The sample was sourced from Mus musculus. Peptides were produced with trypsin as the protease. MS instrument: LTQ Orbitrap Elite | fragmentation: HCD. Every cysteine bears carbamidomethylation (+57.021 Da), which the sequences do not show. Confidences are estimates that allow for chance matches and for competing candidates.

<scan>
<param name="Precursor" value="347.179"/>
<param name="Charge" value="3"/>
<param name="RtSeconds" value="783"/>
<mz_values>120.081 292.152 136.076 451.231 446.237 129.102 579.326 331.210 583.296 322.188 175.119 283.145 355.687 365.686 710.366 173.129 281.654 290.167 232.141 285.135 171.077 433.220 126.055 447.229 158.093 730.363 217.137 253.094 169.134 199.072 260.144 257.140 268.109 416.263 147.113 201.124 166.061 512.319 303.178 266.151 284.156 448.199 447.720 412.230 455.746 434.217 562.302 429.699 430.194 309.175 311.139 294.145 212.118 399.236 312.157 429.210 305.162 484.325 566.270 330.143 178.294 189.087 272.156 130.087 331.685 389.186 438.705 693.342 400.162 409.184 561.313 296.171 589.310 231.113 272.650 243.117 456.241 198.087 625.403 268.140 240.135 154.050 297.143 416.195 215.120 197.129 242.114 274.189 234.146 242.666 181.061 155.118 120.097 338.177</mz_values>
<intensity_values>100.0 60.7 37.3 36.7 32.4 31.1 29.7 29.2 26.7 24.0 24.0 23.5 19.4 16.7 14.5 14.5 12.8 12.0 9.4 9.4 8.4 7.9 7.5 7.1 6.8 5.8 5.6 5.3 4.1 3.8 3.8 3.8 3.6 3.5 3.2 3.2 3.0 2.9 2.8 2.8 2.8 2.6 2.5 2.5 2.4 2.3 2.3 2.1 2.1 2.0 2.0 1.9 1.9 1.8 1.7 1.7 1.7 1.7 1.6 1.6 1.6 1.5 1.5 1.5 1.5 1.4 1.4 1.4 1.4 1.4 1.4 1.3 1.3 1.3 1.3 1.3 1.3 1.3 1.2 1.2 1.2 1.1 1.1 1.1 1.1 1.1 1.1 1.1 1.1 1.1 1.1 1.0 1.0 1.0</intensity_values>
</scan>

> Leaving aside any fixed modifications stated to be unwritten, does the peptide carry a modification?
No, none.

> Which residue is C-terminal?
Arginine, written R.

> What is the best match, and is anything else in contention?
ESIMKEFR
Estimated probability: 0.99

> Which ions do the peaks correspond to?
Imm-F 120.081
y1-NH3 158.093
SI-CO internal 173.129
y1 175.119
a2 189.087
b2-H2O 199.072
SI internal 201.124
MK internal 260.144
y4-NH3++ 281.654
y4++ 290.167
y2-NH3 305.162
b3-H2O 312.157
y2 322.188
y5++ 355.687
MKE internal 389.186
y6++ 412.230
y3-H2O 433.220
y7-NH3++ 447.229
y3 451.231
y7++ 455.746
y4-H2O 561.313
y4-NH3 562.302
y4 579.326
y5-NH3 693.342
y5 710.366